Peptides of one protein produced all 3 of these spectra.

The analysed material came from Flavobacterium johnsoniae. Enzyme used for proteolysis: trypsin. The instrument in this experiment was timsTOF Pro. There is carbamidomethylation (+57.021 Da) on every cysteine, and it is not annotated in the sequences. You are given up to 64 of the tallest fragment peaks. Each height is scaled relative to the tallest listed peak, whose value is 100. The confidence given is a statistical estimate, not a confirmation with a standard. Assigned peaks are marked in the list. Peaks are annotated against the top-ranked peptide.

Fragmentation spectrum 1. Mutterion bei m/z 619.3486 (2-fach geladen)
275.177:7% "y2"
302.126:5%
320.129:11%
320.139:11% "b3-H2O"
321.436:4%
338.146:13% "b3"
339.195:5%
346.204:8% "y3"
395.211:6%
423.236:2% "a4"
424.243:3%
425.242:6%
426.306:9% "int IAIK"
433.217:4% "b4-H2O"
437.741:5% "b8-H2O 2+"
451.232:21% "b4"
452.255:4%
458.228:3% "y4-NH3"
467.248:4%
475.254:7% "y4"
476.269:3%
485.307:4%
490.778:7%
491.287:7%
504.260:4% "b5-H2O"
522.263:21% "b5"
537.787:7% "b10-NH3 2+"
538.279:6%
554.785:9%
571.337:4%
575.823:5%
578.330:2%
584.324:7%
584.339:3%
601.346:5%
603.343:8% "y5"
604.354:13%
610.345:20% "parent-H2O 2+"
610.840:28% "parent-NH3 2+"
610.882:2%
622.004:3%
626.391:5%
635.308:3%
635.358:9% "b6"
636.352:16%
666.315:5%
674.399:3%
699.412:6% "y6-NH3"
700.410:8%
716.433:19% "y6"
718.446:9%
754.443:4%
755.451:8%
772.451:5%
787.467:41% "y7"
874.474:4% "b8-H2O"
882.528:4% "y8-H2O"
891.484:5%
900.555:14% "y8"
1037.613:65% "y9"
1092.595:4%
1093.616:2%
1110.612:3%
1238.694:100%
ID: AEHIAIKEAQK (prob. 99%)

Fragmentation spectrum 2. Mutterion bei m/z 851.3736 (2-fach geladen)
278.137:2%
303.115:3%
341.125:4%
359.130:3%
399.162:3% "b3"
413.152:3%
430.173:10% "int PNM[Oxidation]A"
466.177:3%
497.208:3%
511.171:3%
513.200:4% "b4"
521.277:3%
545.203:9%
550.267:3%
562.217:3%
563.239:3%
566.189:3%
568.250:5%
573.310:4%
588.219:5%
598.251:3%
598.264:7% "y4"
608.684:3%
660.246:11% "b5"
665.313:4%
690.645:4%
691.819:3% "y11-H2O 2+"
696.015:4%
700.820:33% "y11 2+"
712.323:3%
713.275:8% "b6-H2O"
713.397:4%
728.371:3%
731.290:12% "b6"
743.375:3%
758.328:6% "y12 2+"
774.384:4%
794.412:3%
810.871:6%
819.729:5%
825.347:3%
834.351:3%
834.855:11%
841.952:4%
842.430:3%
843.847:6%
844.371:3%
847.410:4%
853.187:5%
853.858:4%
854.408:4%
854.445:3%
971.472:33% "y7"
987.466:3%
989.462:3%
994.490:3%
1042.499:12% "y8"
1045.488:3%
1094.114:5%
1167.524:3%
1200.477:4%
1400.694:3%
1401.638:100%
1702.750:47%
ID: WDPNM[Oxidation]APYIYMER (prob. 99%)

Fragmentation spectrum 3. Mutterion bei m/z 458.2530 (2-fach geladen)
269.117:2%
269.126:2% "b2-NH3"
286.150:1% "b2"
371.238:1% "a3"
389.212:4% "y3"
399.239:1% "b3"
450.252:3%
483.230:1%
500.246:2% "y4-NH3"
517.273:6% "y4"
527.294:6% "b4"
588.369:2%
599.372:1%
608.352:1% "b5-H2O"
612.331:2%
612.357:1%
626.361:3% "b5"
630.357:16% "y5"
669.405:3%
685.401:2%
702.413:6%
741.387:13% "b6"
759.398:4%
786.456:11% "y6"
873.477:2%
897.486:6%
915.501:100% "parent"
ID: ERLQVDR (prob. 99%)

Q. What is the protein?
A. Small ribosomal subunit protein uS2 (rpsB, A5FJG9).

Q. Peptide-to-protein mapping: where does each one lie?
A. WDPNMAPYIYMER (24-36), ERLQVDR (134-140), AEHIAIKEAQK (169-179).

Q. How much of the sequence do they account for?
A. That is 31 of 254 residues, so 12%.